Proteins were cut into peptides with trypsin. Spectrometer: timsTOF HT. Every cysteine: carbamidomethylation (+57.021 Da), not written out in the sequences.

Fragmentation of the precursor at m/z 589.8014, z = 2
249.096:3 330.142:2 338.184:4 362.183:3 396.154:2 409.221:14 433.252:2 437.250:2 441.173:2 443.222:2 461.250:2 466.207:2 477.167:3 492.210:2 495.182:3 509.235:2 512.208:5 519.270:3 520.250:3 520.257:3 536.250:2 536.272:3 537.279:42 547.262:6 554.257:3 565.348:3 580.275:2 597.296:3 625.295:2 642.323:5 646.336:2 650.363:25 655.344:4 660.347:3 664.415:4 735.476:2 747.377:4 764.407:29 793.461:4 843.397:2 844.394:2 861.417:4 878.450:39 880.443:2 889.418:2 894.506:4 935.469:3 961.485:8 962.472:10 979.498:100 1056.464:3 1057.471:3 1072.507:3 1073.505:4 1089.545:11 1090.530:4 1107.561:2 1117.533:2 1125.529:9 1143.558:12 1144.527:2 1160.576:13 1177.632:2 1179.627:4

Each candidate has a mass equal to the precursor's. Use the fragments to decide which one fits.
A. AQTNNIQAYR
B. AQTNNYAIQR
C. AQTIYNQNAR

It is A, AQTNNIQAYR.

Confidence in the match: 99%
Identified fragments: 979.50 y8 | 537.28 y4 | 878.45 y7 | 764.41 y6 | 650.36 y5 | 409.22 y3 | 1089.55 y9-H2O | 962.47 y8-NH3 | 961.49 y8-H2O | 642.32 b6 | 512.21 b5-NH3 | 1090.53 y9-NH3 | 747.38 y6-NH3 | 338.18 y2 | 861.42 y7-NH3 | 520.25 y4-NH3 | 519.27 y4-H2O | 625.30 b6-NH3 | 443.22 int(TNNI) | 330.14 int(TNN) | 1107.56 y9